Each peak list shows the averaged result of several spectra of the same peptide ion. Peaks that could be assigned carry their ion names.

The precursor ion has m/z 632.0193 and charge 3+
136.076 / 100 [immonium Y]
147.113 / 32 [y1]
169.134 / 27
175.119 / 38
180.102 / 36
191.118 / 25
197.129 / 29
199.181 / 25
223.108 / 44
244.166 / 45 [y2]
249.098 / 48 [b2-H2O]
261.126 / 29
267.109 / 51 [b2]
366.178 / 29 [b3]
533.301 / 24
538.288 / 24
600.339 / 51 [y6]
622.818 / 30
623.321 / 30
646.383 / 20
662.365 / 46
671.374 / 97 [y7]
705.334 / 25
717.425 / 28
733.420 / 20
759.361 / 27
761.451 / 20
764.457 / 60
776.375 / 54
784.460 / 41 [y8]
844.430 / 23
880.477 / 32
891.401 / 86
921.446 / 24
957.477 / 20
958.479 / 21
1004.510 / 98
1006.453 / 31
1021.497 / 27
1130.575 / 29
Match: EHVTKPVVGYIAGVT[+27.9949]APK
Probability correct: 0.90
Other possibilities: none
Molecular formula: C87H140N22O25
Calculated monoisotopic mass: 1893.0360 Da
Order taken from the database: E1-H2, T4-Y10, G13-A16

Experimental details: The analysed material came from Escherichia coli. The method of fragmentation was HCD.